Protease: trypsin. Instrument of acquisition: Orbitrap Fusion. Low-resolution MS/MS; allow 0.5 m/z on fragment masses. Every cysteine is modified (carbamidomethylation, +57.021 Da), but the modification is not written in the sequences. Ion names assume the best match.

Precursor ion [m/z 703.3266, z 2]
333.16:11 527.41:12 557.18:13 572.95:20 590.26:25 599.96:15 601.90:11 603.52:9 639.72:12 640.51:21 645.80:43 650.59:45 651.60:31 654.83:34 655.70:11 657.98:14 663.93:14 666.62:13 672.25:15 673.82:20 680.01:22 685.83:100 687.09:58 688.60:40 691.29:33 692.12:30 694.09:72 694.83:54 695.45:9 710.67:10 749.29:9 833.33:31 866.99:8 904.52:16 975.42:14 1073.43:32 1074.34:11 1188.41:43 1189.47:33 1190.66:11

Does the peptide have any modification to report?
No, there is none to report.

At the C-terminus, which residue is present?
K, lysine.

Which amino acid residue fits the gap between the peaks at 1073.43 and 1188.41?
The separation is 114.98, consistent with aspartate (D) at residue mass 115.03.

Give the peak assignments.
333.16 -> y3, 590.26 -> y6, 833.33 -> y8, 904.52 -> y9, 975.42 -> y10, 1189.47 -> y12, 645.80 -> y13^2, 1073.43 -> b11, 1188.41 -> b12, 694.09 -> precursor-H2O^2, 1074.34 -> b11 iso1, 1190.66 -> y12 iso1

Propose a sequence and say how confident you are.
DTVDAAKDAADDAK, confident, 99%

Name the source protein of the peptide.
YtxH domain-containing protein (B2M23_11735, A0AAC9W2Y6), residues 121 to 134.

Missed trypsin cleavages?
It contains 1, located after K7.

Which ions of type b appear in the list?
b11 and b12.

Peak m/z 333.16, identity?
The ion observed at m/z 333.16 is y3. It represents the last 3 residues (DAK), charge 1+.